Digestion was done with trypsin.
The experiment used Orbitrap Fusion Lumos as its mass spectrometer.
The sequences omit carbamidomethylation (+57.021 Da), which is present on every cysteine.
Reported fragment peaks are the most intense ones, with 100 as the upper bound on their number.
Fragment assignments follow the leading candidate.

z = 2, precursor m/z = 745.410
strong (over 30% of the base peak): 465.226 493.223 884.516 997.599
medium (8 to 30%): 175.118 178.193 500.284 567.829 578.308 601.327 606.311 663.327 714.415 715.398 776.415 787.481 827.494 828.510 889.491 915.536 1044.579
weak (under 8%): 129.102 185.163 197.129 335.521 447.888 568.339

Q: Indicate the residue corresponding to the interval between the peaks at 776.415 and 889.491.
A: gap=113.076; residue=leucine or isoleucine (L/I); residue mass=113.084

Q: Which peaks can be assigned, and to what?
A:
  175.118 y1 +R
  500.284 y4 +PVE
  601.327 y5 +T
  714.415 y6 +L
  827.494 y7 +L
  884.516 y8 +G
  997.599 y9 +L
  567.829 y10(2+) +H
  493.223 b4
  606.311 b5 +L
  663.327 b6 +G
  776.415 b7 +L
  889.491 b8 +L
  197.129 a2
  465.226 a4
  578.308 a5

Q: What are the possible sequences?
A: (-17.03)-QLMHLGLLTPVER
Confidence: high

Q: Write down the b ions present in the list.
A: b4, b5, b6, b7 and b8.

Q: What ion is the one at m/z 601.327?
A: m/z 601.327 is labelled y5, which refers to the last 5 residues (TPVER), charge 1+.

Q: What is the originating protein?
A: DENN domain-containing protein 4C (DENND4C, Q5VZ89), residues 288 to 300.

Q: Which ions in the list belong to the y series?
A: y1, y4, y5, y6, y7, y8, y9 and y10.